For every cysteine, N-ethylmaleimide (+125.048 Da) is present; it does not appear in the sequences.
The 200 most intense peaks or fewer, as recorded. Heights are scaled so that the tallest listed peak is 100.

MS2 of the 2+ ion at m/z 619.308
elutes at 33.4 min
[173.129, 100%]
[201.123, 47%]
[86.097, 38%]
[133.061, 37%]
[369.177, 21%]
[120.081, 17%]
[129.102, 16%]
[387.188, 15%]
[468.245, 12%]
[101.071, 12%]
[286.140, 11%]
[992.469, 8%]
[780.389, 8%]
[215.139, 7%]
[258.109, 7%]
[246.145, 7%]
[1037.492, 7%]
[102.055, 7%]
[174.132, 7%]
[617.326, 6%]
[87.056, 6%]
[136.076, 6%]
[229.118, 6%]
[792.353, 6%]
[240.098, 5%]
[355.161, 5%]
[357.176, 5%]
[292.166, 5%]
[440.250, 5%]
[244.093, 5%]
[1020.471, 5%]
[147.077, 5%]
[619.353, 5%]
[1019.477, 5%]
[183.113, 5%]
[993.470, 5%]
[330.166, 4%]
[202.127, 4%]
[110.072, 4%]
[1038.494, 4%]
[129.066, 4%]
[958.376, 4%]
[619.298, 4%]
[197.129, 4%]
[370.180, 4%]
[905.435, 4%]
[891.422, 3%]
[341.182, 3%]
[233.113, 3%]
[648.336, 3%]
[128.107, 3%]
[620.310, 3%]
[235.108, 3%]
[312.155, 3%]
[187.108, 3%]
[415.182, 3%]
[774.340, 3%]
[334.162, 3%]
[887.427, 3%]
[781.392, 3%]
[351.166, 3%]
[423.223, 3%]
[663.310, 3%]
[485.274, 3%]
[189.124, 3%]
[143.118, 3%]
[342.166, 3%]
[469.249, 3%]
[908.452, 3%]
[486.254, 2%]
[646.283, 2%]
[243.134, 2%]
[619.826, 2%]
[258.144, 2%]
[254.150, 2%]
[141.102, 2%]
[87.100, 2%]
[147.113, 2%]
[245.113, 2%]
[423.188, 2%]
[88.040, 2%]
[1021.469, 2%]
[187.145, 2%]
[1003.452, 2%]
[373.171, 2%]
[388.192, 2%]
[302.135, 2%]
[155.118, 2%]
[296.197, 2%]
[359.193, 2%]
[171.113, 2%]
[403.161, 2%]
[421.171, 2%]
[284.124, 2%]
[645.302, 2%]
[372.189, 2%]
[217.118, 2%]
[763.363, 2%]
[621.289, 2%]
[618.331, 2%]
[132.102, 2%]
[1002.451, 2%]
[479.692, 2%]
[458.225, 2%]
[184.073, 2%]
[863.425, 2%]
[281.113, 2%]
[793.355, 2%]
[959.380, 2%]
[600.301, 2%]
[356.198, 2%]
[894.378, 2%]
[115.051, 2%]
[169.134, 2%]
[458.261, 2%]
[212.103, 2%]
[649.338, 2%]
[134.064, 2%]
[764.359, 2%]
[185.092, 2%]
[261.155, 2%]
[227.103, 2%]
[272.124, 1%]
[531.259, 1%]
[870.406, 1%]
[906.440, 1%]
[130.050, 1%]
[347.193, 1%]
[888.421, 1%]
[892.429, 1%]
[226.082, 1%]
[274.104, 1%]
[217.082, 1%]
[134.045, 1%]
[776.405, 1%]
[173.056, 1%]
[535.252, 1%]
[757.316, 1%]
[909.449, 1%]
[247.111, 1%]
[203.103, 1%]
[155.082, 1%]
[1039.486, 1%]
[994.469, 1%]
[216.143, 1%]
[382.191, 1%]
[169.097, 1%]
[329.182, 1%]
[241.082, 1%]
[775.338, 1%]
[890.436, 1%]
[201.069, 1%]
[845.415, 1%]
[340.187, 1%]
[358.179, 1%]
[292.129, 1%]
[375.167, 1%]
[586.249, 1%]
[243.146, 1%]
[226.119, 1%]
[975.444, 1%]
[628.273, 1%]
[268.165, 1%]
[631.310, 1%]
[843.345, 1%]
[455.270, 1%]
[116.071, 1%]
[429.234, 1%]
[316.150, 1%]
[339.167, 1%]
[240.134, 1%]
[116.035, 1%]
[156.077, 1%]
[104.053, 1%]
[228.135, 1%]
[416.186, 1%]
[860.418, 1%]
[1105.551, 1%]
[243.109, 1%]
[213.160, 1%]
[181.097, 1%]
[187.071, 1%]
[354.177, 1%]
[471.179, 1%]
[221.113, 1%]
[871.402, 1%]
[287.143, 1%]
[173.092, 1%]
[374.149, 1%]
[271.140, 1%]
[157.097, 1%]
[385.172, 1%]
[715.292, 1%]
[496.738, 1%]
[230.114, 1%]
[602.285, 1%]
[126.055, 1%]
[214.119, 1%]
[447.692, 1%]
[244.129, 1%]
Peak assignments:
y(1)+ +N: 133.06
y(2)+ +L: 246.15
y(5)+ +KNE: 617.33
y(6)+ +Y: 780.39
y(7)+ +Q: 908.45
y(8)+ +E: 1037.49
b(2)+ +TV: 201.12
b(3)+ +E: 330.17
b(4)+ +Q: 458.23
b(5)+ +Y: 621.29
b(7)+ +KN: 863.43
b(8)+ +E: 992.47
b(8)++: 496.74
b(9)+ +L: 1105.55
y(1)-H2O+: 115.05
y(1)-NH3+: 116.04
y(2)-H2O+: 228.14
y(2)-NH3+: 229.12
y(3)-H2O+: 357.18
y(5)-NH3+: 600.30
y(6)-NH3+: 763.36
y(7)-H2O+: 890.44
y(7)-NH3+: 891.42
y(8)-H2O+: 1019.48
y(8)-NH3+: 1020.47
b(2)-H2O+: 183.11
b(3)-H2O+: 312.16
b(7)-H2O+: 845.42
b(8)-NH3+: 975.44
a(2)+: 173.13
int EL-CO: 215.14
int NE-H2O: 226.08
int EQ-CO: 230.11
int EQ-H2O: 240.10
int EL: 243.13
int KN: 243.15
int NE: 244.09
int EQ: 258.11
int QY: 292.13
int YK: 292.17
int KNE-H2O: 354.18
int KNE: 372.19
int EQY-H2O: 403.16
int EQY: 421.17
int KNEL: 485.27
int YKNE: 535.25
L/I immonium: 86.10
N immonium: 87.06
Q immonium: 101.07
E immonium: 102.06
Y immonium: 136.08
L/I immonium iso1: 87.10
y(1)+ iso1: 134.06
a(2)+ iso1: 174.13
b(2)+ iso1: 202.13
int EL-CO iso1: 216.14
y(3)-H2O+ iso1: 358.18
y(5)+ iso1: 618.33
y(6)-NH3+ iso1: 764.36
y(6)+ iso1: 781.39
y(7)-NH3+ iso1: 892.43
y(7)+ iso1: 909.45
b(8)+ iso1: 993.47
b(8)+ iso2: 994.47
y(8)-NH3+ iso1: 1021.47
y(8)+ iso1: 1038.49
First choice: TVEQYKNELN, confident, 98%
Mods: none | Explained intensity: 56% | Cleavages seen: 7 of 9 | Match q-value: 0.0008 | From protein: Probable elongation factor 1-gamma (eef-1G, P54412) | Residues: 105-114 | Order taken from the database: T1-V2, K6-N7

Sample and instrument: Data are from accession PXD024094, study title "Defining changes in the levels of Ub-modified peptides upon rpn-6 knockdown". Sample origin: Caenorhabditis elegans. Conditions of this sample: material: whole worms; genotype: wild type; time: day 5 of adulthood; extract: diGly (K-ε-GG) peptide enrichment; treatment: vector RNAi (control). The proteins underwent trypsin digestion. Mass spectrometer Q Exactive HF, fragmentation HCD.